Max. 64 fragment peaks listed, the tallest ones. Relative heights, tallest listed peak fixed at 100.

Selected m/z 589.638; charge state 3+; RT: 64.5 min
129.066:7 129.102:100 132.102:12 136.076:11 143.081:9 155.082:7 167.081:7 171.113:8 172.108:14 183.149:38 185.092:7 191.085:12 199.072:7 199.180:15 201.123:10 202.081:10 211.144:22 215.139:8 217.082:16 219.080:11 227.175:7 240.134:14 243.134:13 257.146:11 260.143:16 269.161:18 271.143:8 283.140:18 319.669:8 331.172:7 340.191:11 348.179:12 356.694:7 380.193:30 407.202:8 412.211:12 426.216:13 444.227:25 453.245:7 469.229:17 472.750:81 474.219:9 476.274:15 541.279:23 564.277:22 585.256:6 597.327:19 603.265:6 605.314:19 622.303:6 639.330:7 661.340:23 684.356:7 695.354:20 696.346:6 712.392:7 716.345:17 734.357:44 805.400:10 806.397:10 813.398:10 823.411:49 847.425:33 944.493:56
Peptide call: KMPSPPGQPLEEKSEL
How sure: very high, 99%
Modifications: none; Elemental formula: C77H127N19O26S; Cleavages seen: 11 of 15; Neutral mass: 1765.892 Da; Residues whose order the peaks leave open: K1-M2, P3-S4, P9-L10, S14-E15
Fragment annotation:
132.102  y1
155.082  internal PG
167.081  internal PS-H2O
183.149  internal PL-CO
185.092  internal PS
199.072  internal SE-H2O
211.144  internal PL
217.082  internal SE
243.134  y2-H2O
260.143  b2
271.143  b5^2
283.140  internal PGQ
319.669  b6^2
348.179  y3
380.193  internal PPGQ
412.211  b8^2
426.216  b4-H2O
444.227  b4
469.229  internal PLEE
472.750  y8^2
474.219  internal EEKS
476.274  y4
541.279  b5
564.277  internal PSPPGQ
597.327  internal PLEEK
605.314  y5
684.356  internal PLEEKS
695.354  b7
716.345  y6-H2O
734.357  y6
805.400  b8-H2O
806.397  b8-H2O 13C
823.411  b8
944.493  y8

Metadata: In terms of species, the sample is from Nematostella vectensis. The digesting enzyme was trypsin. The instrument in this experiment was Q Exactive; ions were fragmented by HCD.